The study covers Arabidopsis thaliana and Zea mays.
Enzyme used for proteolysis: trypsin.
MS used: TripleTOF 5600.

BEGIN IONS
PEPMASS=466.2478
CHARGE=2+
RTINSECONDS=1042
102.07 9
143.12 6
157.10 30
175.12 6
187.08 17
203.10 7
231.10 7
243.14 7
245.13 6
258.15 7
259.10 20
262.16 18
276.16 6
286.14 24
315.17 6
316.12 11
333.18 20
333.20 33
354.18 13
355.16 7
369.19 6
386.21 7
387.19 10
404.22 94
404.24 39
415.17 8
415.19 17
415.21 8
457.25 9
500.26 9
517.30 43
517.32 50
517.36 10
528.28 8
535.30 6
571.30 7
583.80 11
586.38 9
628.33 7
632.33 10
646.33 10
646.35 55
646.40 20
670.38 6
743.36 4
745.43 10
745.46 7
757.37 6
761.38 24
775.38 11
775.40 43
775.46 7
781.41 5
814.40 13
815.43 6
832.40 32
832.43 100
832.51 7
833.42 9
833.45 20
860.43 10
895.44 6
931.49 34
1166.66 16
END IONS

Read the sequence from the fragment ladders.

A precursor at m/z 466.2478 with charge 2+ means a neutral mass of 930.481 Da.

y series, C-terminal residue first, counted from water plus a proton (19.018):
y1 175.12: +156.10 = R
y2 262.16: +87.04 = S
y3 333.18: +71.02 = A
y4 404.22: +71.04 = A
y5 517.30: +113.08 = L/I
y6 646.35: +129.05 = E
y7 775.40: +129.05 = E
y8 832.43: +57.03 = G
Remaining mass between the last y ion and MH+: 99.06 = V

b ladder, read from the N-terminal end, beginning with a proton (1.007):
b ion 157.10: +156.09 = possibly R, or G + V (order not shown)
b ion 286.14: +129.04 = E
b ion 415.19: +129.05 = E
b ion 528.28: +113.09 = L/I
b ion 757.37: +229.09 = possibly Q + T (order not shown)
Last b -> MH+ - H2O (whole peptide): 156.11 = R

The sequence assigned to this spectrum is VGEEIAASR, and its computed mass is 930.477 Da. Note that the steps do not separate L from I.

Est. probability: 0.99
Ions assigned: 157.10 (b2), 175.12 (y1), 187.08 (int(GE)), 231.10 (int(EE-CO)), 243.14 (int(EI)), 245.13 (y2-NH3), 258.15 (a3), 259.10 (int(EE)), 262.16 (y2), 286.14 (b3), 315.17 (y3-H2O), 316.12 (int(GEE)), 333.18 (y3), 386.21 (y4-H2O), 387.19 (y4-NH3), 404.22 (y4), 415.19 (b4), 457.25 (parent-H2O++), 517.30 (y5), 528.28 (b5), 628.33 (y6-H2O), 646.35 (y6), 757.37 (b8), 775.40 (y7), 814.40 (y8-H2O), 815.43 (y8-NH3), 832.43 (y8), 931.49 (parent)